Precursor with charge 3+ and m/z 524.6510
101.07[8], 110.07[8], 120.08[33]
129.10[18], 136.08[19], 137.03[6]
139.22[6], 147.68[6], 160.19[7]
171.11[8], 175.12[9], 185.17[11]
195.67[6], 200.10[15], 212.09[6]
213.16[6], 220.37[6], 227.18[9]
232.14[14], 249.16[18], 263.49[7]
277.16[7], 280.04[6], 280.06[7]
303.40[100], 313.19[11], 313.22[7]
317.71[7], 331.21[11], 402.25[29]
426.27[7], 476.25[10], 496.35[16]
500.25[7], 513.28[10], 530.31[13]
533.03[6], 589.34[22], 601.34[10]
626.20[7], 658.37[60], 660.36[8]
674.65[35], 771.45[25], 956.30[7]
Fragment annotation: Imm-Q (101.07), Imm-Y (136.08), y1 (175.12), y2 (232.14), a2 (249.16), b2 (277.16), IAQ internal (313.19), y3 (331.21), y4 (402.25), IAQI internal (426.27), b4 (476.25), y5-NH3 (513.28), y5 (530.31), b5 (589.34), y6 (601.34), y7 (658.37), y8 (771.45)
Candidate sequences:
#1 YIAQIIVLGAQAVGR [99%]
Modified residues: none
Molecular formula: C72H122N20O19
Error: +7.4 ppm
Backbone bonds with an ion: 11 of 14

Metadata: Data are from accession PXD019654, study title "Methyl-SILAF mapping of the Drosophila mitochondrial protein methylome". Source species: Drosophila melanogaster. For digestion, trypsin was used. Fragmentation = HCD.